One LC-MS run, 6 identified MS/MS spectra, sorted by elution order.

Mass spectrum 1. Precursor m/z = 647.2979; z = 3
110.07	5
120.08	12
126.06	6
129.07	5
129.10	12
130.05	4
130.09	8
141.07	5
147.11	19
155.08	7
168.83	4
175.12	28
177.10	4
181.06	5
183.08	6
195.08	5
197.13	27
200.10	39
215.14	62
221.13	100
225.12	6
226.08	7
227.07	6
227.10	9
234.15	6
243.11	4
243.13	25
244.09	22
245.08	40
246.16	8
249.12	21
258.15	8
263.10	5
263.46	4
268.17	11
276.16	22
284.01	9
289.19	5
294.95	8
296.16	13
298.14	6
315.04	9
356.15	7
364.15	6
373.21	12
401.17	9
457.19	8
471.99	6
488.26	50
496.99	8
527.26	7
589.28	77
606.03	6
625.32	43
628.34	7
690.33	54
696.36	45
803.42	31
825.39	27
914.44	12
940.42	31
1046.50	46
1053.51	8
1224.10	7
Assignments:
- 175.12: y1 +R
- 246.16: y2 +A
- 488.26: y4 +NQ
- 625.32: y5 +H
- 696.36: y6 +A
- 825.39: y7 +E
- 940.42: y8 +D
- 1053.51: y9 +L
- 527.26: y9^2
- 243.13: b2 +EL
- 225.12: b2-H2O
- 296.16: b3-H2O
- 215.14: a2
- 110.07: imm H
Likeliest peptide: ELAQAEDELDEAHNQAR with an M+1 precursor
Estimated confidence: 0.90
Also possible: none close
Intensity explained: 32%

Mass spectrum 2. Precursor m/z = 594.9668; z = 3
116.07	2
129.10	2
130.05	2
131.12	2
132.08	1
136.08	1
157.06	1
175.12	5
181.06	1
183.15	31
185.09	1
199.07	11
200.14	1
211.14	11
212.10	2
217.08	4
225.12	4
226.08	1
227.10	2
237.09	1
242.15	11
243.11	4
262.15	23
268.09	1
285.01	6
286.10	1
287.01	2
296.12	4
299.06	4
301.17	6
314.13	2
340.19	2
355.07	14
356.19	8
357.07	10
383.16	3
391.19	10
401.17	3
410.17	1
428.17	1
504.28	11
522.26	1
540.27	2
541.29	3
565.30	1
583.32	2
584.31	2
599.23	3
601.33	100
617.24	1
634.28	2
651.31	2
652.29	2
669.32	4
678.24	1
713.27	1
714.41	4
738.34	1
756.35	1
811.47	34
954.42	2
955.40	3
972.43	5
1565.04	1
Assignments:
- 175.12: y1 +R
- 262.15: y2 +S
- 391.19: y3 +E
- 504.28: y4 +L
- 601.33: y5 +P
- 301.17: y5^2
- 714.41: y6 +I
- 811.47: y7 +P
- 242.15: b2 +LQ
- 356.19: b3 +N
- 540.27: b5 +PS
- 669.32: b6 +E
- 756.35: b7 +S
- 972.43: b9 +SE
- 583.32: y5-H2O
- 584.31: y5-NH3
- 225.12: b2-NH3
- 522.26: b5-H2O
- 651.31: b6-H2O
- 652.29: b6-NH3
- 738.34: b7-H2O
- 954.42: b9-H2O
- 955.40: b9-NH3
- 183.15: internal PI-CO
- 185.09: internal PS
- 199.07: internal SE-H2O
- 211.14: internal PI
- 212.10: internal NP
- 217.08: internal SE
- 227.10: internal EP
- 243.11: internal QN
- 296.12: internal PSE-H2O
- 314.13: internal PSE
- 340.19: internal EPI
- 401.17: internal PSES
- 617.24: internal PSESSE
Likeliest peptide: LQNPSESSEPIPLESR
Estimated confidence: 0.99
Also possible: none close
Error: -0.6 ppm
Intensity explained: 81%

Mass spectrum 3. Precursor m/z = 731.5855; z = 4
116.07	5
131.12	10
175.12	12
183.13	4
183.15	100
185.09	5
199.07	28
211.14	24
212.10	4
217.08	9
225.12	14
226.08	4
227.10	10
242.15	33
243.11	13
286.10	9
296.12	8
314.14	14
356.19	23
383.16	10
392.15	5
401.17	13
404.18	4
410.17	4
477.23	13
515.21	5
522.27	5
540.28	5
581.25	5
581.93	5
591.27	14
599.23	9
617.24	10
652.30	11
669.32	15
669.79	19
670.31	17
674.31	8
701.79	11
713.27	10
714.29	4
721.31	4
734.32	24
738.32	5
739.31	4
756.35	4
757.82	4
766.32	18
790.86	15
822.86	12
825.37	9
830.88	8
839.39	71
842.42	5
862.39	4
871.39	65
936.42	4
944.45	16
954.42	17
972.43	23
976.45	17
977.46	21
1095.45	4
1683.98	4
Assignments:
- 175.12: y1 +R
- 477.23: y4 +GMN
- 591.27: y5 +N
- 701.79: y11^2
- 766.32: y12^2 +E
- 822.86: y13^2 +L
- 871.39: y14^2 +P
- 581.25: y14^3
- 976.45: y16^2 +PI
- 242.15: b2 +LQ
- 356.19: b3 +N
- 540.28: b5 +PS
- 669.32: b6 +E
- 756.35: b7 +S
- 972.43: b9 +SE
- 674.31: y6-CH4SO
- 1095.45: y9-CH4SO
- 669.79: y11-CH4SO^2
- 734.32: y12-CH4SO^2
- 757.82: y12-NH3^2
- 790.86: y13-CH4SO^2
- 839.39: y14-CH4SO^2
- 862.39: y14-H2O^2
- 944.45: y16-CH4SO^2
- 225.12: b2-NH3
- 522.27: b5-H2O
- 652.30: b6-NH3
- 739.31: b7-NH3
- 825.37: b8-H2O
- 954.42: b9-H2O
- 296.12: internal PSE-H2O
- 314.14: internal PSE
- 401.17: internal PSES
- 617.24: internal PSESSE
Likeliest peptide: LQNPSESSEPIPLESREEYM[Oxidation]NGMNR
Estimated confidence: 0.99
Also possible: none close
Error: +0.2 ppm
Intensity explained: 61%

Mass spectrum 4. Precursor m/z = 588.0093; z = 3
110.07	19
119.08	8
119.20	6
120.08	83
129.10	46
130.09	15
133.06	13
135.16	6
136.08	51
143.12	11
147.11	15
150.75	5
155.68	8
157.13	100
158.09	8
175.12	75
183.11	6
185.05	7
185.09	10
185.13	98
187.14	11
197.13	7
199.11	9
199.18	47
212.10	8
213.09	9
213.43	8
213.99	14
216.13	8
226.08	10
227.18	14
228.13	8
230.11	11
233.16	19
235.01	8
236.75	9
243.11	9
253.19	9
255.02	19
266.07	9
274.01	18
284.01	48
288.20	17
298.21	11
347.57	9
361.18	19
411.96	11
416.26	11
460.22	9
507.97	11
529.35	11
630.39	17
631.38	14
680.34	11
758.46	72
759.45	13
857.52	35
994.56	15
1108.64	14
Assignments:
- 175.12: y1 +R
- 288.20: y2 +L
- 416.26: y3 +Q
- 529.35: y4 +L
- 630.39: y5 +T
- 758.46: y6 +Q
- 857.52: y7 +V
- 994.56: y8 +H
- 1108.64: y9 +N
- 185.13: b2 +AL
- 298.21: b3 +L
- 158.09: y1-NH3
- 157.13: a2
- 199.18: internal LL-CO
- 212.10: internal QT-H2O
- 227.18: internal LL
- 228.13: internal LN
- 230.11: internal QT
- 243.11: internal NQ
- 110.07: imm H
Likeliest peptide: ALLLNQNHVQTLQLR with an M+1 precursor
Estimated confidence: 0.90
Also possible: none close
Intensity explained: 50%

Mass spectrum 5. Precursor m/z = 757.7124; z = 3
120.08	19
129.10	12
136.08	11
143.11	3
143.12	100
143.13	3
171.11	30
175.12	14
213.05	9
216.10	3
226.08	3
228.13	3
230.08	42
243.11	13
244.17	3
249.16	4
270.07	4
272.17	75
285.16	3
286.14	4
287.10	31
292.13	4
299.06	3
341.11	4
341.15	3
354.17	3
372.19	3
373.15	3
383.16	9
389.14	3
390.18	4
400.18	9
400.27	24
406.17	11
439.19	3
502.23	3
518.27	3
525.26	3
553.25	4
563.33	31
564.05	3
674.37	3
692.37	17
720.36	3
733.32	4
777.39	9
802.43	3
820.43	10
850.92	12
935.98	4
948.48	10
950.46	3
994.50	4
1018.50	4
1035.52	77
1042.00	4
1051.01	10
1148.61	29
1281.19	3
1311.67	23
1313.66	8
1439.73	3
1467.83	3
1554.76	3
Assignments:
- 175.12: y1 +R
- 272.17: y2 +P
- 400.27: y3 +K
- 563.33: y4 +Y
- 692.37: y5 +E
- 820.43: y6 +Q
- 948.48: y7 +Q
- 1035.52: y8 +S
- 518.27: y8^2
- 1148.61: y9 +I
- 1311.67: y10 +Y
- 1439.73: y11 +Q
- 720.36: y11^2
- 777.39: y12^2 +N
- 850.92: y13^2 +F
- 935.98: y15^2 +GL
- 171.11: b2 +AV
- 285.16: b3 +N
- 400.18: b4 +D
- 674.37: y5-H2O
- 802.43: y6-H2O
- 1018.50: y8-NH3
- 1042.00: y17-NH3^2
- 383.16: b4-NH3
- 439.19: b5-H2O
- 143.12: a2
- 372.19: a4
- 216.10: internal SQ
- 230.08: internal ND
- 243.11: internal NQ
- 286.14: internal DGL
- 287.10: internal NDG
- 292.13: internal QY
- 390.18: internal FNQ
- 406.17: internal NQY
- 120.08: imm F
- 136.08: imm Y
Likeliest peptide: AVNDGLFNQYISQQEYKPR with an M+1 precursor
Estimated confidence: 0.90
Also possible: none close
Intensity explained: 85%

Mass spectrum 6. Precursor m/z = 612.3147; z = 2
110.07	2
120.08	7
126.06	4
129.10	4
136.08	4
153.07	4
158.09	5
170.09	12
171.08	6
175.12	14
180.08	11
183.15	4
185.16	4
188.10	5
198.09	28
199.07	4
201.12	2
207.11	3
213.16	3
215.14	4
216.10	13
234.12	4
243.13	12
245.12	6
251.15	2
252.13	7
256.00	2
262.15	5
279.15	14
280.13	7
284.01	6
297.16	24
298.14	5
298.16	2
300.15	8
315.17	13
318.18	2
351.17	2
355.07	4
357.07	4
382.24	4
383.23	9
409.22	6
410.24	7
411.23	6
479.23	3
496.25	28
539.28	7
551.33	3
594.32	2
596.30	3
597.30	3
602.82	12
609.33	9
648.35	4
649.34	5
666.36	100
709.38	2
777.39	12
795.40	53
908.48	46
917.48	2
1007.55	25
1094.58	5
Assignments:
- 175.12: y1 +R
- 262.15: y2 +S
- 409.22: y3 +F
- 496.25: y4 +S
- 609.33: y5 +L
- 666.36: y6 +G
- 795.40: y7 +E
- 908.48: y8 +L
- 1007.55: y9 +V
- 1094.58: y10 +S
- 216.10: b2 +QS
- 315.17: b3 +V
- 158.09: y1-NH3
- 245.12: y2-NH3
- 479.23: y4-NH3
- 648.35: y6-H2O
- 649.34: y6-NH3
- 777.39: y7-H2O
- 198.09: b2-H2O
- 199.07: b2-NH3
- 297.16: b3-H2O
- 298.14: b3-NH3
- 410.24: b4-H2O
- 411.23: b4-NH3
- 539.28: b5-H2O
- 596.30: b6-H2O
- 709.38: b7-H2O
- 188.10: a2
- 602.82: prec-H2O^2
- 185.16: internal VL-CO
- 201.12: internal LS
- 213.16: internal VL
- 215.14: internal LE-CO
- 243.13: internal LE
- 300.15: internal LEG
- 120.08: imm F
Likeliest peptide: QSVLEGLSFSR with an M+1 precursor
Estimated confidence: 0.90
Also possible: none close
Intensity explained: 79%

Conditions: The sample was taken from Homo sapiens. Peptides were generated by digestion with trypsin. Fragmentation mode: HCD.